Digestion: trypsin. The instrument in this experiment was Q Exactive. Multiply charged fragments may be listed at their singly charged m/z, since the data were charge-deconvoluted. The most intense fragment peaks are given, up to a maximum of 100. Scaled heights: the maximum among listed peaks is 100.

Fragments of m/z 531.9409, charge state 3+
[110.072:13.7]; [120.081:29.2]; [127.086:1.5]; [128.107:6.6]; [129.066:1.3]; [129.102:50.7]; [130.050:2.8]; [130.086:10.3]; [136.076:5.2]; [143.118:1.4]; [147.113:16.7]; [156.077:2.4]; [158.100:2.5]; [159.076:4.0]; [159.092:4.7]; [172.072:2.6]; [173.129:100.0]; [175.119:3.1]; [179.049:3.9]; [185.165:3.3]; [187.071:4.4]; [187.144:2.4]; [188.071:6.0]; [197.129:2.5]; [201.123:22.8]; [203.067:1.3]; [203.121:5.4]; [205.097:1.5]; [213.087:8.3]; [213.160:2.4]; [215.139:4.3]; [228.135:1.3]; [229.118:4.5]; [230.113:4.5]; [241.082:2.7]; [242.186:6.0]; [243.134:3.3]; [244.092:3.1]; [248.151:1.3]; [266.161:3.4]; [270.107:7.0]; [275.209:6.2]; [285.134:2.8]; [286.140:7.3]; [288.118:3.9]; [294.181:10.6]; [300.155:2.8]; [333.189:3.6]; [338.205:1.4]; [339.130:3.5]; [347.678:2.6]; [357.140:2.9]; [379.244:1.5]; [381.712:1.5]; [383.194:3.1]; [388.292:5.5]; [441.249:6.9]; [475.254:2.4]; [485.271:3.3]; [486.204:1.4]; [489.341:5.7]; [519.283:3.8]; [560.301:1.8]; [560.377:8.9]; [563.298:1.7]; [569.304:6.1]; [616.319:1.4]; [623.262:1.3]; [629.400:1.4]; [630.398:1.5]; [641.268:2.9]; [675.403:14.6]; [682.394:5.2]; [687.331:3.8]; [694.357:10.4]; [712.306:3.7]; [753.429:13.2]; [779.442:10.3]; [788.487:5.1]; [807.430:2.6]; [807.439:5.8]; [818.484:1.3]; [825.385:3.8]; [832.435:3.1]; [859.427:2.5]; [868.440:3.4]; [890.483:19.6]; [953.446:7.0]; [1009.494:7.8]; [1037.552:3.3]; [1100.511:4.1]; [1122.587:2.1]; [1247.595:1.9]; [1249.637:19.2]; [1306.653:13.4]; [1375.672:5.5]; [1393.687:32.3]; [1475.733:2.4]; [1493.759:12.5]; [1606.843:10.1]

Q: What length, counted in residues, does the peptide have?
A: Residues: 14.

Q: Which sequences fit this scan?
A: SLSGPDFHALQFFK (0.99)

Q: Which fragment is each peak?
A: 110.072 [Imm-H], 120.081 [Imm-F], 129.102 [y1-H2O], 130.086 [y1-NH3], 147.113 [y1], 173.129 [a2], 201.123 [b2], 213.087 [internal PD], 270.107 [internal GPD], 285.134 [internal FH], 294.181 [y2], 333.189 [y5-NH3++], 357.140 [internal SGPD], 441.249 [y3], 519.283 [y8++], 569.304 [y4], 616.319 [y10-H2O++], 682.394 [y5], 753.429 [y6], 890.483 [y7], 1037.552 [y8], 1249.637 [y10], 1306.653 [y11], 1375.672 [y12-H2O], 1393.687 [y12]

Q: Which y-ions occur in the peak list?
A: y1, y2, y3, y4, y5, y6, y7, y8, y10, y11 and y12.

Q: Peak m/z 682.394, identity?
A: m/z 682.394, ion y5, the last 5 residues (LQFFK), charge 1+.